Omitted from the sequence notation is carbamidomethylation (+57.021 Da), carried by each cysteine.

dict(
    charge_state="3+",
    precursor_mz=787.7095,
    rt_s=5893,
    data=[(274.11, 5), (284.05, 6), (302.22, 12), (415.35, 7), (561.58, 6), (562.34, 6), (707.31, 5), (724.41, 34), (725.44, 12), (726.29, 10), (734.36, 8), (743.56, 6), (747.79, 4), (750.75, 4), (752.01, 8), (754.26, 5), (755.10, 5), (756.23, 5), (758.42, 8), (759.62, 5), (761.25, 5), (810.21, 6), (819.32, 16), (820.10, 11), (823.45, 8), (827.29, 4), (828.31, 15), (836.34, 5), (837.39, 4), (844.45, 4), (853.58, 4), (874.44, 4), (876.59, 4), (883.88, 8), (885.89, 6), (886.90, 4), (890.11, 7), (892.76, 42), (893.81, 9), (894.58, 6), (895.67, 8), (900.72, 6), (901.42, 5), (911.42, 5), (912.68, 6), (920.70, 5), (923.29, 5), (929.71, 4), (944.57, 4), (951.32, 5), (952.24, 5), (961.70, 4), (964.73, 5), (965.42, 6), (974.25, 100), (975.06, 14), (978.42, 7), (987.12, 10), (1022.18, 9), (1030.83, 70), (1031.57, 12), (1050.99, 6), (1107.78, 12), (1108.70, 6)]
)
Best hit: DWLYEEGEDTTKAVYTAKLE [99%]
Monoisotopic mass: 2360.1060 Da | Mass error: +0.3 ppm | Share of listed intensity explained: 56% | Protein match: Heat shock protein homolog pss1 (pss1, O59838) | Position in protein: 619-638 | Neutral mass: 2360.107 Da | Order taken from the database: D1-W2, G7-T10, T11-K12, Y15-A17
Fragment matches:
724.41,y6
823.45,y7
562.34,y10(2+)
828.31,y15(2+)
892.76,y16(2+)
974.25,y17(2+)
1030.83,y18(2+)
302.22,b2
415.35,b3
707.31,b5
836.34,b6
734.36,b12(2+)
987.12,b17(2+)
1050.99,b18(2+)
1107.78,b19(2+)
274.11,a2
883.88,y16-18(2+) or y16-17(2+)
725.44,y6 isotope

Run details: The sample material stems from Schizosaccharomyces pombe OY26. The study compares proteases alternative to trypsin (elastase, AspN, GluC, chymotrypsin, proteinase K), alone or in sequential digestion with trypsin, for protein identification and sequence coverage in fission yeast whole cell lysates. The runs deposited here are replicate digests of one lysate with AspN or GluC. Sample conditions: strain: oy26; material: whole cell lysate; extract: in-gel digest with AspN. The sample was digested using Asp-N. Precursors were fragmented using CID; instrument: LTQ Orbitrap Elite. Fragments were measured at unit resolution, so match them within 0.5 m/z.